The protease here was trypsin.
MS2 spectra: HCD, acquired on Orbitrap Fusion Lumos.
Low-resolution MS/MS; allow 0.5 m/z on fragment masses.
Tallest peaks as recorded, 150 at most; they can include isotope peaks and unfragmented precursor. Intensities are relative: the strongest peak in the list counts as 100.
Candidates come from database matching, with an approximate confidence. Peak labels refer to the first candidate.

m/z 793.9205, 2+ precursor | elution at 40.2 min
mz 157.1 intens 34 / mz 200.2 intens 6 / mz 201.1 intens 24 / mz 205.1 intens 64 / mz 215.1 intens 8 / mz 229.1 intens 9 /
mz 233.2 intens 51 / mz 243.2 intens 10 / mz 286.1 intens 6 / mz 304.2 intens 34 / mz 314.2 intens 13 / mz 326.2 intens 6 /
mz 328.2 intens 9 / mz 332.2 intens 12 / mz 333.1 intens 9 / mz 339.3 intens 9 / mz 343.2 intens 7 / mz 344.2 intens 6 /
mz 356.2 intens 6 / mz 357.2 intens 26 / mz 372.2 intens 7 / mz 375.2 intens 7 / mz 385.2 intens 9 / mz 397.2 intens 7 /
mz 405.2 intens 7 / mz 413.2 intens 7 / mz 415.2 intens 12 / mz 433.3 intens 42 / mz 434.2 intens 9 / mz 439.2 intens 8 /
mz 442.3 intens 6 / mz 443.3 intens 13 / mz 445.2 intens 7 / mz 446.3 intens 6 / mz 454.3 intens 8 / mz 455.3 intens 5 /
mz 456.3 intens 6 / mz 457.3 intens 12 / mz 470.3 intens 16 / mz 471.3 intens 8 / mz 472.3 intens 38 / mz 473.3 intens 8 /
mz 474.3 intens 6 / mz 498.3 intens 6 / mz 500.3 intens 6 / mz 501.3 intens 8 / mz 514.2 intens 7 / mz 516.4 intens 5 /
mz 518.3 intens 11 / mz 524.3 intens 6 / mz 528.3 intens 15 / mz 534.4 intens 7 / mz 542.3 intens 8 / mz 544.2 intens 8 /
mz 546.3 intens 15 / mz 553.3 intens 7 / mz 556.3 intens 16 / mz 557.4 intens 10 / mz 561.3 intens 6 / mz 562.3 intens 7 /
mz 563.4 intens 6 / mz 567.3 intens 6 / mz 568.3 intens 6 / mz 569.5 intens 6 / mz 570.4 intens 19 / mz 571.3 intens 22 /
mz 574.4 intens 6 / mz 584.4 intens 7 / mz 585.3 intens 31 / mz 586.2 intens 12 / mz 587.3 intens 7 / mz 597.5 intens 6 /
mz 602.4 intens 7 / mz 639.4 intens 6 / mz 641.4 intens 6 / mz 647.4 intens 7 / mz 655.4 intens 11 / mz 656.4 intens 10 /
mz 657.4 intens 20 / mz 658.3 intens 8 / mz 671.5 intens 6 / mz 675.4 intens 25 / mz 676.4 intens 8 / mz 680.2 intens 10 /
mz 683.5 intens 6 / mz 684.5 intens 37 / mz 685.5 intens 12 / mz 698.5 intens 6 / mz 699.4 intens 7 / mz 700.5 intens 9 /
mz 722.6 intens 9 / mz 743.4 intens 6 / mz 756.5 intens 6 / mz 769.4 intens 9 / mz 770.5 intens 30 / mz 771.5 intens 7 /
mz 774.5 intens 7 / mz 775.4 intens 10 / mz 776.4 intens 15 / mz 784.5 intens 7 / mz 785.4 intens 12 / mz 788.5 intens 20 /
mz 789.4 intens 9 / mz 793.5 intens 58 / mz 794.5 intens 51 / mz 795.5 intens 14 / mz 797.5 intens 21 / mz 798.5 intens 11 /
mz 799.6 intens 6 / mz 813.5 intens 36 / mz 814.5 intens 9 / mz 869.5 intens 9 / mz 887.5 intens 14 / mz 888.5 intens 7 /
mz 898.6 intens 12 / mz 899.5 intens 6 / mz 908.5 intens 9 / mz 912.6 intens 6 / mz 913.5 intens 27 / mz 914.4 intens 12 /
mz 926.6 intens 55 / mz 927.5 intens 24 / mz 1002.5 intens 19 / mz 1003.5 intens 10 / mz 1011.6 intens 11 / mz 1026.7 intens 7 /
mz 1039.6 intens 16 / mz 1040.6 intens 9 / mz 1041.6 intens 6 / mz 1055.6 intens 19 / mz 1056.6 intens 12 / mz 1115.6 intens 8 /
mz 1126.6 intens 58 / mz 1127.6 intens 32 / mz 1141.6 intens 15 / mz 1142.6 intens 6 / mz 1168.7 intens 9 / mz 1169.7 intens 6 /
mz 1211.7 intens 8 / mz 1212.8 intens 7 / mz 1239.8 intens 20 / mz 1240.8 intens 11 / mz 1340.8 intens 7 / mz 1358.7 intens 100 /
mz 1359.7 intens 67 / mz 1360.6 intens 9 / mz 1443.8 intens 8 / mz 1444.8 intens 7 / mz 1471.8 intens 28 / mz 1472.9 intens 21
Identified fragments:
| m/z | ion |
|---|---|
| 229.1 | y2 |
| 344.2 | y3 |
| 472.3 | y4 |
| 585.3 | y5 |
| 700.5 | y6 |
| 912.6 | y8 |
| 743.4 | y13²⁺ |
| 233.2 | b2 |
| 304.2 | b3 |
| 433.3 | b4 |
| 546.3 | b5 |
| 675.4 | b6 |
| 788.5 | b7 |
| 887.5 | b8 |
| 1002.5 | b9 |
| 1115.6 | b10 |
| 1358.7 | b12 |
| 1471.8 | b13 |
| 326.2 | y3-H2O |
| 454.3 | y4-H2O |
| 568.3 | y5-NH3 |
| 683.5 | y6-NH3 |
| 215.1 | b2-H2O |
| 286.1 | b3-H2O |
| 415.2 | b4-H2O |
| 528.3 | b5-H2O |
| 657.4 | b6-H2O |
| 770.5 | b7-H2O |
| 869.5 | b8-H2O |
| 1340.8 | b12-H2O |
| 205.1 | a2 |
| 405.2 | a4 |
| 518.3 | a5 |
| 647.4 | a6 |
| 1443.8 | a13 |
| 434.2 | b4 13C |
| 473.3 | y4 13C |
| 586.2 | y5 13C |
| 658.3 | b6-H2O 13C |
| 676.4 | b6 13C |
| 771.5 | b7-H2O 13C |
| 789.4 | b7 13C |
| 888.5 | b8 13C |
| 1003.5 | b9 13C |
| 1359.7 | b12 13C |
| 1472.9 | b13 13C |
Top hit: TMAEIELVDIKDIP
Chance of being right: 99%
Also possible: n/a
Modifications: none
Formula: C70H119N15O24S
Theoretical neutral mass: 1585.8273 Da
Precursor mass error: -0.5 ppm
Explained intensity: 40%
Backbone bonds with an ion: 13 of 13
Measured neutral mass: 1585.826 Da